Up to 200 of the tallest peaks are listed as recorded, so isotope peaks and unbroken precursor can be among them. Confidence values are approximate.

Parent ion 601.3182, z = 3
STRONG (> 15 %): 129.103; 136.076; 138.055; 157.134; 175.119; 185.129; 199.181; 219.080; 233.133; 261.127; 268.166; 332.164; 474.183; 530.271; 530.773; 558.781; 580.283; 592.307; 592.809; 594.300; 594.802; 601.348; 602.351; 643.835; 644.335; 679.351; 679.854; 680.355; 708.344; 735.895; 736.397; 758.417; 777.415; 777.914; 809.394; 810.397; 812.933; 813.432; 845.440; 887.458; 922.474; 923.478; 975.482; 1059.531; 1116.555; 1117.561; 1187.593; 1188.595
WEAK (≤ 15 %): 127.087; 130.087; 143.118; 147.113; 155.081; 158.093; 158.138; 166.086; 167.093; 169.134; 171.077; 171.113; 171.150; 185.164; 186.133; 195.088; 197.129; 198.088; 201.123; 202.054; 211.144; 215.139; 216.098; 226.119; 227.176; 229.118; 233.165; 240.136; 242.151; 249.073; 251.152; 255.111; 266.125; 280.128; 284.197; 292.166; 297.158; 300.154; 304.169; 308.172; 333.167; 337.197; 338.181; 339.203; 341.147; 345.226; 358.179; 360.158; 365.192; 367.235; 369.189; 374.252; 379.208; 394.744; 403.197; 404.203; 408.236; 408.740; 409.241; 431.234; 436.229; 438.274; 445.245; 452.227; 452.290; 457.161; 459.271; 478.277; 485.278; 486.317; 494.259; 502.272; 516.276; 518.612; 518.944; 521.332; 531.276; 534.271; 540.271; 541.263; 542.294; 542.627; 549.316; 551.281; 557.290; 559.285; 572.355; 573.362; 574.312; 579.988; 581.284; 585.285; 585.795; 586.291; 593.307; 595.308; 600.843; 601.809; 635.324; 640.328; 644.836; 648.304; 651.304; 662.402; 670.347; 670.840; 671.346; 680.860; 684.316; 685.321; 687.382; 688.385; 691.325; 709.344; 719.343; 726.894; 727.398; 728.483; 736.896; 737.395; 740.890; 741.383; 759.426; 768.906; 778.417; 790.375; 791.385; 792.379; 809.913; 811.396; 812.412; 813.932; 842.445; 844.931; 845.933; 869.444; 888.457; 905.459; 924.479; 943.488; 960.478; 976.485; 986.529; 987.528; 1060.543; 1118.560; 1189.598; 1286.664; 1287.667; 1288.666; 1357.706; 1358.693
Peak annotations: 175.119 y1 +R; 338.181 y2 +Y; 452.227 y3 +N; 580.283 y4 +Q; 708.344 y5 +Q; 809.394 y6 +T; 922.474 y7 +L; 1059.531 y8 +H; 530.271 y8²⁺; 1116.555 y9 +G; 558.781 y9²⁺; 1187.593 y10 +A; 594.300 y10²⁺; 1286.664 y11 +V; 643.835 y11²⁺; 1357.706 y12 +A; 679.351 y12²⁺; 735.895 y13²⁺ +L; 844.931 y15²⁺ +AM[+15.9949]; 185.129 b2 +IA; 332.164 b3 +M[+15.9949]; 445.245 b4 +L; 158.093 y1-NH3; 635.324 y11-NH3²⁺; 670.347 y12-H2O²⁺; 670.840 y12-NH3²⁺; 726.894 y13-H2O²⁺; 812.933 y15-CH4SO²⁺; 268.166 b3-CH4SO; 452.290 b5-CH4SO; 157.134 a2; 304.169 a3; 579.988 parent-CH4SO³⁺; 143.118 internal-AV-CO; 167.093 internal-GH-CO; 171.113 internal-AV; 195.088 internal-GH; 197.129 internal-LT-H2O; 215.139 internal-LT; 219.080 internal-AM[+15.9949]; 233.133 internal-M[+15.9949]L-CO; 242.151 internal-AVA; 251.152 internal-HL; 261.127 internal-M[+15.9949]L; 266.125 internal-AGH; 284.197 internal-LAV; 308.172 internal-GHL; 365.192 internal-VAGH; 379.208 internal-AGHL; 431.234 internal-M[+15.9949]LAV; 136.076 Y immonium; 158.138 a2+i; 186.133 b2+i; 333.167 b3+i; 530.773 y8²⁺+i; 531.276 y8²⁺+2i; 559.285 y9²⁺+i; 581.284 y4+i; 594.802 y10²⁺+i; 595.308 y10²⁺+2i; 644.335 y11²⁺+i; 644.836 y11²⁺+2i; 671.346 y12-NH3²⁺+i; 679.854 y12²⁺+i; 680.355 y12²⁺+2i; 680.860 y12²⁺+3i; 709.344 y5+i; 736.397 y13²⁺+i; 736.896 y13²⁺+2i; 737.395 y13²⁺+3i; 810.397 y6+i; 811.396 y6+2i; 813.432 y15-CH4SO²⁺+i; 813.932 y15-CH4SO²⁺+2i; 845.440 y15²⁺+i; 923.478 y7+i; 924.479 y7+2i; 1060.543 y8+i; 1117.561 y9+i; 1118.560 y9+2i; 1188.595 y10+i; 1189.598 y10+2i; 1287.667 y11+i; 1288.666 y11+2i
Sequence: IAM[+15.9949]LAVAGHLTQQNYR (prob. 0.99)
Modified residues: oxidation on M3; Bonds covered: 15 of 15; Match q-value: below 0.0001; Protein match: Light harvesting complex protein (LHCP6, D7FNP8); Protein's organism: Ectocarpus siliculosus

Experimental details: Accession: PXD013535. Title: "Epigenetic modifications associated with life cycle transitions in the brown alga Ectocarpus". The origin of the sample is Ectocarpus siliculosus. Sample details: strain: Ec32; material: histones from isolated nuclei; extract: acid-extracted histones, SDS-PAGE gel band, protease digest. Proteins were subjected to digestion with trypsin. How were the spectra acquired? On Q Exactive HF-X, using HCD.